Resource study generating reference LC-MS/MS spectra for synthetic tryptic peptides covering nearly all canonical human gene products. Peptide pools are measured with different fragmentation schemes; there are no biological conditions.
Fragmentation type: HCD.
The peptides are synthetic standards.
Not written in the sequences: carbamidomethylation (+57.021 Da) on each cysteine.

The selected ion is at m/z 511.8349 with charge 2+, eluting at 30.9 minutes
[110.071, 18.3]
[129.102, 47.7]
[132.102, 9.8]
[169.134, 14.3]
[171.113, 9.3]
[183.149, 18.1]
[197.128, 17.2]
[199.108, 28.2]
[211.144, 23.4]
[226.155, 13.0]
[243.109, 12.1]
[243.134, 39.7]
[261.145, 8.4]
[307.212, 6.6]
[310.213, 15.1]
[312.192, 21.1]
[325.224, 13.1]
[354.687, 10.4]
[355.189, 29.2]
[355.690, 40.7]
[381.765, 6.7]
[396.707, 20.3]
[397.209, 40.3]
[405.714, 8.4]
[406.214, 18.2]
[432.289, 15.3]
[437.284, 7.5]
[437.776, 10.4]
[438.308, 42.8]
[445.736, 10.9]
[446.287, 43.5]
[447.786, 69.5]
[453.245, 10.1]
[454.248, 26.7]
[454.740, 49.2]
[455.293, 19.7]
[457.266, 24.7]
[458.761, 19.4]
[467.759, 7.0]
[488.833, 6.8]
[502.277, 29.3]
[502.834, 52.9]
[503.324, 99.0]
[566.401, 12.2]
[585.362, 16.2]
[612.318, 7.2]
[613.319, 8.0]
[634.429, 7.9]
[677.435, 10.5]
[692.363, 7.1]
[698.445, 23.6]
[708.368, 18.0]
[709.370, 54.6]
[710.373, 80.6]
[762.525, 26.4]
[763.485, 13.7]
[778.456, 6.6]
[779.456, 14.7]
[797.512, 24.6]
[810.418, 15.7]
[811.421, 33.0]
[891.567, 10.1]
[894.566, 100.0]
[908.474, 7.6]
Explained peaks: y8 at 894.566 | precursor-NH3++ at 503.324 | y8++ at 447.786 | precursor-H2O++ at 502.834 | b8++ at 446.287 | b4 at 438.308 | y2-H2O at 243.134 | b7 at 762.525 | y4 at 457.266 | y7 at 797.512 | y6 at 698.445 | b4-NH3++ at 211.144 | int PV at 197.128 | y5 at 585.362 | int PVI at 310.213 | int PV-CO at 169.134 | b3 at 325.224 | b2 at 226.155 | b5 at 566.401 | b8-NH3++ at 437.776 | b8 at 891.567 | y1 at 132.102 | y2 at 261.145 | int PVIKPV at 634.429 | b8-H2O++ at 437.284 | b7++ at 381.765 | b3-H2O at 307.212
Peptide call: KPVIKPVEI
Conf.: 99%
Theoretical neutral mass: 1021.6536 Da
Share of listed intensity explained: 48%
Bonds covered: 7 of 8
Neutral mass: 1021.655 Da